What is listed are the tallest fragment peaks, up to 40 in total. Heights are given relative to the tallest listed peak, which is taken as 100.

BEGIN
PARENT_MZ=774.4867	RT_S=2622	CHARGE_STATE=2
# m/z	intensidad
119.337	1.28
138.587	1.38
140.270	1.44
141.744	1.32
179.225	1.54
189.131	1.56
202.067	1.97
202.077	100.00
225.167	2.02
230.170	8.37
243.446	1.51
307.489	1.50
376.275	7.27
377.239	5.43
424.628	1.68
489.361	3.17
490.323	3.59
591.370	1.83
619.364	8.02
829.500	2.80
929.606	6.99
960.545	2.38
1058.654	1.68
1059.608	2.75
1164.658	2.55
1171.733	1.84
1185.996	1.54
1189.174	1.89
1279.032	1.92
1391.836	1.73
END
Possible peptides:
  [TMT6plex]-FLEPLMVLK[TMT6plex], probability 0.99
Mods: a TMT 6/10/11-plex tag on the N-terminus and a TMT 6/10/11-plex tag on K9 | Chemical formula: C69[13C]8H128N12[15N]2O16S | Mass error: +1.7 ppm | Bond coverage: 7 of 8 | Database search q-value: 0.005 | Precursor neutral mass: 1546.959 Da | Stretches of unproven order: P4-L5
Fragment matches:
m/z 376.275: y1
m/z 489.361: y2
m/z 929.606: y6
m/z 1058.654: y7
m/z 1171.733: y8
m/z 377.239: b1
m/z 490.323: b2
m/z 619.364: b3
m/z 829.500: b5
m/z 960.545: b6
m/z 1059.608: b7
m/z 591.370: a3
m/z 230.170: intact tag

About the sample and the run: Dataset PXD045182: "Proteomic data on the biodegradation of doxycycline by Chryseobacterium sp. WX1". The origin of the sample is Chryseobacterium sp. P567. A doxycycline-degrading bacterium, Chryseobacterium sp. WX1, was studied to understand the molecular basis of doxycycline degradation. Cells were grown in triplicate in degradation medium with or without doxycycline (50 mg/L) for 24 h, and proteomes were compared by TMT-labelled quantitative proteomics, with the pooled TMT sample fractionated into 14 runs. Recorded for this sample: strain: WX1; material: cells; time: 24 h; medium: doxycycline degradation medium. Protein cleavage by trypsin. Peptides were fragmented with HCD and the spectra were recorded on Orbitrap Exploris 480.